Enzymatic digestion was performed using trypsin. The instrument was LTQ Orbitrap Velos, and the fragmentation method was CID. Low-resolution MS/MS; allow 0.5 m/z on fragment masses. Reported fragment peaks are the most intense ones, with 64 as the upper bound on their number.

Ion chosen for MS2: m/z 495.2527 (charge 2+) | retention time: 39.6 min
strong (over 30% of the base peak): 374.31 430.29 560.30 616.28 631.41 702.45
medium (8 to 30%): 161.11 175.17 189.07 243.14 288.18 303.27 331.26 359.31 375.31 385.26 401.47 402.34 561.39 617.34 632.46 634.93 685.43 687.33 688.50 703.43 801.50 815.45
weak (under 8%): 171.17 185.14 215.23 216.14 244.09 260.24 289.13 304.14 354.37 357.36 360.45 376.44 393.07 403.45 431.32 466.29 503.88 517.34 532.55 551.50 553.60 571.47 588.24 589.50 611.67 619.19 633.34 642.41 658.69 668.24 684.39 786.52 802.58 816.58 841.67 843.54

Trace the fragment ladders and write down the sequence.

In neutral form, the 2+ precursor at m/z 495.2527 has a mass of 988.491 Da.

Reading from the C-terminal end, the y series starts at water plus a proton (19.018):
y1 175.17: +156.15 = R
y2 303.27: +128.10 = K/Q
y3 374.31: +71.04 = A
y4 560.30: +185.99 = W
y5 631.41: +71.11 = A
y6 702.45: +71.04 = A
y7 801.50: +99.05 = V
Gap from the last y ion to MH+: 188.00 = a mass that would fit G + M, or S + T

Stepping through the b ions from the N-terminus, beginning from a proton (1.007):
b2 189.07: +188.06 = a mass that would fit G + M, or S + T
b3 288.18: +99.11 = V
b4 359.31: +71.13 = A
b5 430.29: +70.98 = A
b6 616.28: +185.99 = W
b7 687.33: +71.05 = A
b8 815.45: +128.12 = K/Q
Step from the last b ion to MH+ less water: 156.04 = R

Sequence with mass gaps: <gap 188.06>VAAWA(K/Q)R.

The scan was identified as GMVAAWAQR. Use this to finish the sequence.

GM accounts for the 188.06 gap (calc. 188.062).
Total: 988.491 Da calculated, 988.491 Da from the precursor.

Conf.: 99%
Peak labels: 175.17 = y(1), 303.27 = y(2), 374.31 = y(3), 560.30 = y(4), 631.41 = y(5), 702.45 = y(6), 801.50 = y(7), 401.47 = y(7)^2+, 189.07 = b(2), 288.18 = b(3), 359.31 = b(4), 430.29 = b(5), 616.28 = b(6), 687.33 = b(7), 815.45 = b(8), 684.39 = y(6)-18, 685.43 = y(6)-17, 171.17 = b(2)-18, 161.11 = a(2), 260.24 = a(3), 331.26 = a(4), 360.45 = b(4) isotope, 375.31 = y(3) isotope, 431.32 = b(5) isotope, 561.39 = y(4) isotope, 617.34 = b(6) isotope, 632.46 = y(5) isotope, 688.50 = b(7) isotope, 703.43 = y(6) isotope, 802.58 = y(7) isotope, 816.58 = b(8) isotope